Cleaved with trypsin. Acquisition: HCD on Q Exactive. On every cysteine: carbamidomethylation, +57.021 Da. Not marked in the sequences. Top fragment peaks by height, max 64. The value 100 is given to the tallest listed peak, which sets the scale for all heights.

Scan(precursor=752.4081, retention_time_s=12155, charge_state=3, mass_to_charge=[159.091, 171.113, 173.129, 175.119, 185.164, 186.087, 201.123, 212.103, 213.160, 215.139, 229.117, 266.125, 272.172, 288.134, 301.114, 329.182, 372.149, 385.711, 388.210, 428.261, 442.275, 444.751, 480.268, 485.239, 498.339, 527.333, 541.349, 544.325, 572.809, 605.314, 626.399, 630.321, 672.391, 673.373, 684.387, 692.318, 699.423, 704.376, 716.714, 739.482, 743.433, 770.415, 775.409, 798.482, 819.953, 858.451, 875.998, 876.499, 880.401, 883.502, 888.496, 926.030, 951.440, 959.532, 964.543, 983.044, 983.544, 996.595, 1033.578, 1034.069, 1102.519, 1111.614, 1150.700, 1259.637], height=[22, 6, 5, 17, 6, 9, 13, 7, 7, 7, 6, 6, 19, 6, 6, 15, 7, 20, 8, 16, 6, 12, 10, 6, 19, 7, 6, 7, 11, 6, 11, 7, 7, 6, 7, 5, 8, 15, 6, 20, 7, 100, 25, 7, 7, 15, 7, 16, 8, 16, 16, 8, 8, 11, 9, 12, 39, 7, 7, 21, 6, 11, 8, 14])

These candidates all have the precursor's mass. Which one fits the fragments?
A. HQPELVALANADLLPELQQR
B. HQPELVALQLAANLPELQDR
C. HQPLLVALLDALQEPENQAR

Pick A, HQPELVALANADLLPELQQR.

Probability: 99%
Identified fragments: 770.42 = y6, 775.41 = b7, 385.71 = y6++, 175.12 = y1, 883.50 = y7, 888.50 = b8, 704.38 = b6, 1259.64 = b12, 201.12 = DL-CO internal, 444.75 = b8++, 1111.61 = y9, 572.81 = b11++, 959.53 = b9, 480.27 = b9++, 186.09 = AN internal, 388.21 = b7++, 544.33 = y4, 630.32 = b12++, 996.60 = y8, 213.16 = LV internal, 372.15 = ANAD internal, 301.11 = NAD internal, 266.13 = b2, 673.37 = y5, 185.16 = LV-CO internal, 171.11 = VA internal, 229.12 = DL internal, 605.31 = b5